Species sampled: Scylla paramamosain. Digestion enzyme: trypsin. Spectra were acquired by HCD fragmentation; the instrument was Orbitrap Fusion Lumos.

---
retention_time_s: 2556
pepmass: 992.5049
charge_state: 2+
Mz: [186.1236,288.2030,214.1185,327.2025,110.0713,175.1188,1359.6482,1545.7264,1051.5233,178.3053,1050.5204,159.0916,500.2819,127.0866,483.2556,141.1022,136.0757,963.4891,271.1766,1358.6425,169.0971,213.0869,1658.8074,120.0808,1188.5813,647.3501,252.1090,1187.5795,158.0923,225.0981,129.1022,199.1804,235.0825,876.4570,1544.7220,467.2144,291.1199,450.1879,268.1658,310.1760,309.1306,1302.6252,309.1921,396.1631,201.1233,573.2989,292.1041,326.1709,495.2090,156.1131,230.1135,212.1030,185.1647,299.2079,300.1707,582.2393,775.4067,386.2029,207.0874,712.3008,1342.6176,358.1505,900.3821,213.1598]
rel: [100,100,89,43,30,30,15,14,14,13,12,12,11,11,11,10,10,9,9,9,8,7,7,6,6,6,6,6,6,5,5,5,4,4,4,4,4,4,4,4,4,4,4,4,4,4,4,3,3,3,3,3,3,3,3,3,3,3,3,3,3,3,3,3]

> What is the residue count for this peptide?
Its length is 17 residues.

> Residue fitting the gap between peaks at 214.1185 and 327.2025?
Here the gap is 113.0840, a match for leucine or isoleucine (L/I) with its residue mass of 113.0841.

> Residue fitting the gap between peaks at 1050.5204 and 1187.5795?
The spacing of 137.0591 matches histidine (H), whose residue mass is 137.0589.

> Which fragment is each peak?
175.1188: y1, 288.2030: y2, 500.2819: y4, 647.3501: y5, 775.4067: y6, 876.4570: y7, 963.4891: y8, 1050.5204: y9, 1187.5795: y10, 1358.6425: y12, 1544.7220: y13, 214.1185: b2, 327.2025: b3, 158.0923: y1-NH3, 271.1766: y2-NH3, 386.2029: y3-NH3, 483.2556: y4-NH3, 309.1921: b3-H2O, 310.1760: b3-NH3, 186.1236: a2, 299.2079: a3, 185.1647: int. VI-CO, 207.0874: int. HS-H2O, 212.1030: int. TQ-H2O, 213.0869: int. PD, 213.1598: int. VI, 225.0981: int. HS, 230.1135: int. TQ, 252.1090: int. NH, 300.1707: int. IW, 309.1306: int. GNH, 326.1709: int. PDL, 358.1505: int. WGN, 396.1631: int. GNHS, 495.2090: int. WGNH, 110.0713: imm(H), 120.0808: imm(F), 159.0916: imm(W), 1051.5233: y9 iso1, 1188.5813: y10 iso1

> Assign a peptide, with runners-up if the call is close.
NVIIWGNHSSTQFPDLR
Probability correct: 99%
Alternatives: nothing close

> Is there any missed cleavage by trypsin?
There are none.